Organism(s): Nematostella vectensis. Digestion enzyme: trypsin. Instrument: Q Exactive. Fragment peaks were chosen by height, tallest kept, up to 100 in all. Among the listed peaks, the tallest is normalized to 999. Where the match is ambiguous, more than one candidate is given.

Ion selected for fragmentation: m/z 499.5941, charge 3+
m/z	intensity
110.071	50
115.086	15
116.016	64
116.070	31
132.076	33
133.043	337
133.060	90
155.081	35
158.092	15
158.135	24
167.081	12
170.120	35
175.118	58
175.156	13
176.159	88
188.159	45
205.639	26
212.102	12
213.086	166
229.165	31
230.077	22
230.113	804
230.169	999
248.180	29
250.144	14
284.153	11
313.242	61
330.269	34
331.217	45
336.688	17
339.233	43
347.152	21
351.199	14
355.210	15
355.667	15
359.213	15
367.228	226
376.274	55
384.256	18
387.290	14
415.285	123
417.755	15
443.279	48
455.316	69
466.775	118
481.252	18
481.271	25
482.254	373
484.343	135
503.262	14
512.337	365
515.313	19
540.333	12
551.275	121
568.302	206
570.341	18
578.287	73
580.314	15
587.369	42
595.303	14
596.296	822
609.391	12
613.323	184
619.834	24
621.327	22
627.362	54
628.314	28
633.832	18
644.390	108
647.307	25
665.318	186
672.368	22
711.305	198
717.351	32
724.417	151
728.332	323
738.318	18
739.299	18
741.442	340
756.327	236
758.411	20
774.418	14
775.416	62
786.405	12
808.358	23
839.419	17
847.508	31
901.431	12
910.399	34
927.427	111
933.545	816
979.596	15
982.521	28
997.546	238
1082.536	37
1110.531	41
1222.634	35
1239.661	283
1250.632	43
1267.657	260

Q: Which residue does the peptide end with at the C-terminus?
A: Asparagine, symbol N.

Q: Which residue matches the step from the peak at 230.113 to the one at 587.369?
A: gap=357.256; residue=lysine (K) with a TMT 6/10/11-plex tag; residue mass=357.258

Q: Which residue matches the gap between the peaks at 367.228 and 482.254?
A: The residue matching the gap of 115.026 is aspartate (D), residue mass 115.027.

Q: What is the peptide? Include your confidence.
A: [+229.1629]-HDNC[+57.0215]PGK[+229.1629]PN
ID confidence: 0.99

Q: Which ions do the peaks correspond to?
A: 133.060 (y1), 230.113 (y2), 587.369 (y3), 644.390 (y4), 741.442 (y5), 367.228 (b1), 482.254 (b2), 596.296 (b3), 756.327 (b4), 910.399 (b6), 1267.657 (b7), 212.102 (y2-H2O), 213.086 (y2-NH3), 570.341 (y3-NH3), 627.362 (y4-NH3), 724.417 (y5-NH3), 578.287 (b3-H2O), 738.318 (b4-H2O), 739.299 (b4-NH3), 1250.632 (b7-NH3), 339.233 (a1), 568.302 (a3), 728.332 (a4), 1239.661 (a7), 155.081 (internal-PG), 230.077 (internal-DN), 387.290 (internal-GK[+229.1629]-CO), 415.285 (internal-GK[+229.1629]), 455.316 (internal-K[+229.1629]P), 512.337 (internal-PGK[+229.1629]), 609.391 (internal-PGK[+229.1629]P), 672.368 (internal-C[+57.0215]PGK[+229.1629]), 110.071 (imm(H)), 133.043 (imm(C(cam))), 230.169 (intact tag)

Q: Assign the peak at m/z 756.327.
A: m/z 756.327 is labelled b4, which refers to the first 4 residues (HDNC), charge 1+.

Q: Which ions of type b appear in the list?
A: b1, b2, b3, b4, b6 and b7.

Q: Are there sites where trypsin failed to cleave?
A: No.

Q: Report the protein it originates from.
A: Thrombospondin (M4LY86), residues 831 to 839 (other genes whose proteins hold it: 1).